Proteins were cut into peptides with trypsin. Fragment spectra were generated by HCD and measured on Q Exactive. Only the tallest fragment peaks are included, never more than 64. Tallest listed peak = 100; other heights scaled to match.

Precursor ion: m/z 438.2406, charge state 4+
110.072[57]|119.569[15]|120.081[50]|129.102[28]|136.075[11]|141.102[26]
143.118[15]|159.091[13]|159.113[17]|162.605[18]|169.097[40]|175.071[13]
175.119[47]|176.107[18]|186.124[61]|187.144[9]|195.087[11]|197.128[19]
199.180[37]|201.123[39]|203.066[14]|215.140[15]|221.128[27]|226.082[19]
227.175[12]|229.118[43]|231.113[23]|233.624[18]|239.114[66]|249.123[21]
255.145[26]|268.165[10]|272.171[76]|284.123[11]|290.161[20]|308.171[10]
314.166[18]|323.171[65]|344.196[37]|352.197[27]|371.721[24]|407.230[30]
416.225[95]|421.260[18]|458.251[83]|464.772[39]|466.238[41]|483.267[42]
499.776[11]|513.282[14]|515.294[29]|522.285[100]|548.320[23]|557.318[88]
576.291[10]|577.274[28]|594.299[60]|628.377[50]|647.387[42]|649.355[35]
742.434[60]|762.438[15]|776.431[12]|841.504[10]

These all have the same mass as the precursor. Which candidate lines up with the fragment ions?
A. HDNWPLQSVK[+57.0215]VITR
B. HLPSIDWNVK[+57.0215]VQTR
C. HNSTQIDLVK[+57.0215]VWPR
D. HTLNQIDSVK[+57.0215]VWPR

D - HTLNQIDSVK[+57.0215]VWPR. Per candidate, the matched b and y ions number 1 for A, 2 for B, 8 for C and 15 for D.

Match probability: 0.90
Matched peaks:
110.072 immonium H
159.091 immonium W
175.071 internal DS-CO
175.119 y1+
187.144 internal TL-CO
197.128 internal TL-H2O
201.123 internal ID-CO
203.066 internal DS
215.140 internal TL
229.118 internal ID
233.624 b4++
239.114 b2+
255.145 y2-NH3+
272.171 y2+
352.197 b3+
371.721 y5++
421.260 y6++
458.251 y3+
464.772 y7++
466.238 b4+
513.282 y8-H2O++
522.285 y8++
557.318 y4+
576.291 b5-H2O+
577.274 b5-NH3+
594.299 b5+
742.434 y5+
841.504 y6+